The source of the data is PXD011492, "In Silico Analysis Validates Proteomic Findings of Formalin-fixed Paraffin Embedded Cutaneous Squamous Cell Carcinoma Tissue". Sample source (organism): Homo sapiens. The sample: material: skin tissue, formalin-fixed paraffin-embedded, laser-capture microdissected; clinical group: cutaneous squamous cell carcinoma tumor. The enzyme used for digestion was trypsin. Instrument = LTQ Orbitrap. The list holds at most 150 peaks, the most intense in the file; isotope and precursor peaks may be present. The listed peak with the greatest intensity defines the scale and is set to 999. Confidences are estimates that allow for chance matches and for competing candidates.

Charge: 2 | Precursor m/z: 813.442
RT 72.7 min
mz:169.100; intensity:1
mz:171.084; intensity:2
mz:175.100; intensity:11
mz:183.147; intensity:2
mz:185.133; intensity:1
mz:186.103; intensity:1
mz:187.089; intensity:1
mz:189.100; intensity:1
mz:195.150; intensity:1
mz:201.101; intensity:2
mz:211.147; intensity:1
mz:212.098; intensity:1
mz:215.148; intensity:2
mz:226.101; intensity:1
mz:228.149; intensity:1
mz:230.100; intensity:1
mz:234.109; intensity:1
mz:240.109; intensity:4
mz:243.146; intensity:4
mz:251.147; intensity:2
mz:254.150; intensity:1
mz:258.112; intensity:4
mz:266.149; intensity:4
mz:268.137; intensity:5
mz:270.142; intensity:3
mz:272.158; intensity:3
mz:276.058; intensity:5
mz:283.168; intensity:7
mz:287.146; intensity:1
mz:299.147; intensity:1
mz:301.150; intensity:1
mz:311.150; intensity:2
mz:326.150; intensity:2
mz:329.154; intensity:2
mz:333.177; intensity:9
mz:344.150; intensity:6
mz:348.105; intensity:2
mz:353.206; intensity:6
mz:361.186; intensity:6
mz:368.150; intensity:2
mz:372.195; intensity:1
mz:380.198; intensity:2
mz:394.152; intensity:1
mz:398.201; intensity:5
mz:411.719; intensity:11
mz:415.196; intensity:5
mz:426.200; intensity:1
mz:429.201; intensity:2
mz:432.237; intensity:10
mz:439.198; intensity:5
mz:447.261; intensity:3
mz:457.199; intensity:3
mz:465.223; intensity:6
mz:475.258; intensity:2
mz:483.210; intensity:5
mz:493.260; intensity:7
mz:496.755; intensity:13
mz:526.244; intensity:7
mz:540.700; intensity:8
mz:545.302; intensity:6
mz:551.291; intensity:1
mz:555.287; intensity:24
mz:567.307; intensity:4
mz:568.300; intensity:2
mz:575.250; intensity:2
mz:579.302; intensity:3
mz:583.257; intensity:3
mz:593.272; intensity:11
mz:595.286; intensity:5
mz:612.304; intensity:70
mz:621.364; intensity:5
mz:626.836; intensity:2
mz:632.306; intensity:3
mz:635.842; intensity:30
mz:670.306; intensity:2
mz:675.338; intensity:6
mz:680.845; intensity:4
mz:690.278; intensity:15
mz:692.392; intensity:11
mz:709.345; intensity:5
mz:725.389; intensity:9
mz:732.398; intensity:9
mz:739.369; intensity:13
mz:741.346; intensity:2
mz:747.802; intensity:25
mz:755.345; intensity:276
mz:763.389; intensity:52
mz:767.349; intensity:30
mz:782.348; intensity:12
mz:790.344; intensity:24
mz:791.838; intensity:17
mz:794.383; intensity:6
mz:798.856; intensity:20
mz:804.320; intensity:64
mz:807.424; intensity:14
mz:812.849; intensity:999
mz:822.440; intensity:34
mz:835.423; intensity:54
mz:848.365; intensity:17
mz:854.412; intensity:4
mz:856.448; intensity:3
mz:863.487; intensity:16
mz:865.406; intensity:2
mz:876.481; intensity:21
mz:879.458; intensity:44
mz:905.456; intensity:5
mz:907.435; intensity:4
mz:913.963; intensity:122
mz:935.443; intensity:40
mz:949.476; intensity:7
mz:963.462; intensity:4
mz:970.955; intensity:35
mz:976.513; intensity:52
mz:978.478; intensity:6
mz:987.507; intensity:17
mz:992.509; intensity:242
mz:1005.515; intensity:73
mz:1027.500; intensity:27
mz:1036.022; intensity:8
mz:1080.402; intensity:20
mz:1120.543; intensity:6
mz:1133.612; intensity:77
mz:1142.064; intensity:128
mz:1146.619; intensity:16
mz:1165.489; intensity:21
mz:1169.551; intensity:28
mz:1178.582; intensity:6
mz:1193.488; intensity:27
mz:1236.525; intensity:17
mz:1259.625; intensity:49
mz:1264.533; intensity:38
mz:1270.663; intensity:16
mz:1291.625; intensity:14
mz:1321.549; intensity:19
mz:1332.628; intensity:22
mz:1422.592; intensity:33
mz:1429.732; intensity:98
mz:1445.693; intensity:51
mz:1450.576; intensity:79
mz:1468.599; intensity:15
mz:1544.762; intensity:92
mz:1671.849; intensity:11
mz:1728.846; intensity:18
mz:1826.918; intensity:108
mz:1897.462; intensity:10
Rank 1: ELLHKELPSFVGEK (confidence 90%)
Modified residues: none; Elemental formula: C75H120N18O22; Matched intensity: 9%; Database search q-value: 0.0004; Order not fixed by the main ion series: E1-L2, P8-S9, G12-K14
Peak annotations: 333.177: y3 | 432.237: y4 | 579.302: y5 | 763.389: y7 | 876.481: y8 | 1005.515: y9 | 1133.612: y10 | 567.307: y10++ | 1270.663: y11 | 635.842: y11++ | 692.392: y12++ | 621.364: b5 | 863.487: b7 | 987.507: y9-H2O | 626.836: y11-H2O++ | 475.258: b4-H2O | 732.398: b6-H2O